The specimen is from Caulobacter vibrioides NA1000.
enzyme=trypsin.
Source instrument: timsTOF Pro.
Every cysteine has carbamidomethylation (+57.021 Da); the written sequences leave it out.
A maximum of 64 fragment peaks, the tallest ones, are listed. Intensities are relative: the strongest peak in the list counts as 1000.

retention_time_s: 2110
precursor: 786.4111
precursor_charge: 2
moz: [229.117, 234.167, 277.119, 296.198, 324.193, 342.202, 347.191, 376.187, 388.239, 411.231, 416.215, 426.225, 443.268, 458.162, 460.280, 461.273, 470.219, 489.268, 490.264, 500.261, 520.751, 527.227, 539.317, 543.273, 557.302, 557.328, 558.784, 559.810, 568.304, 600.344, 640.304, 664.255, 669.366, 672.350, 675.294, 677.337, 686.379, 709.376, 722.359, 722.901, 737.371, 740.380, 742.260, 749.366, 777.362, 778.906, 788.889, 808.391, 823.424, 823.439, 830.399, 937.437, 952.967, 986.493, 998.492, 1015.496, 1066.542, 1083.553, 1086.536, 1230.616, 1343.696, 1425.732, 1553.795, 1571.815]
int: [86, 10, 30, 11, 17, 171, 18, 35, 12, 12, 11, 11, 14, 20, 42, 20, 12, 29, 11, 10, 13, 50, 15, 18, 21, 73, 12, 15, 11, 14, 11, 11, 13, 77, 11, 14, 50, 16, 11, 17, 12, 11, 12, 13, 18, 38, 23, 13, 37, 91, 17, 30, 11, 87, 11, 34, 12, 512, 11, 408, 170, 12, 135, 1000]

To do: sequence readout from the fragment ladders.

The precursor's neutral mass is 1570.808 Da, given m/z 786.4111 and charge 2+.

From the C-terminus, the y series, with water plus one proton (19.018) as its origin:
y(n) 347.191: +328.173 = an unread stretch
y(n) 460.280: +113.089 = L/I
y(n) 557.328: +97.048 = P
y(n) 686.379: +129.051 = E
y(n) 823.424: +137.045 = H
y(n) 986.493: +163.069 = Y
y(n) 1083.553: +97.060 = P
y(n) 1230.616: +147.063 = F
y(n) 1343.696: +113.080 = L/I
Whole peptide (MH+) minus the last y ion: 228.12 = maybe D + L/I, or E + V; order not shown

b series from the N-terminal end, starting value H+ (1.007):
b2 229.117: +228.110 = maybe D + L/I, or E + V, or M + P; order not shown
b3 342.202: +113.085 = L/I
b4 489.268: +147.066 = F
b(n) 1015.496: +526.228 = an unread stretch
b(n) 1425.732: +410.236 = an unread stretch
Going from the last b ion to the whole peptide (MH+ minus water): 128.07 = K

Across the two ladders, b 1425.732 to the complement of y 347.191: 200.10 = maybe L/I + S, or T + V; order not shown

These steps get as far as <228.110>LFPYHEPL<200.10>K, leaving the gaps open. L is written for L/I.

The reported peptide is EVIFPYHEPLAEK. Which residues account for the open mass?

228.110 = EV (calculated 228.111)
200.10 = AE (calculated 200.080)
Its calculated mass is 1570.803 Da, and the precursor gives 1570.808.

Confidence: 0.99
Annotation:
- y_3, 347.191
- y_4, 460.280
- y_5, 557.328
- y_6, 686.379
- y_7, 823.424
- y_8, 986.493
- y_9, 1083.553
- y_10, 1230.616
- y_11, 1343.696
- y_11 2+, 672.350
- b_2, 229.117
- b_3, 342.202
- b_4, 489.268
- b_8, 1015.496
- b_12, 1425.732
- y_5-H2O, 539.317
- b_3-H2O, 324.193
- b_5-H2O, 568.304
- a_4, 461.273
- precursor, 1571.815
- internal PYHE, 527.227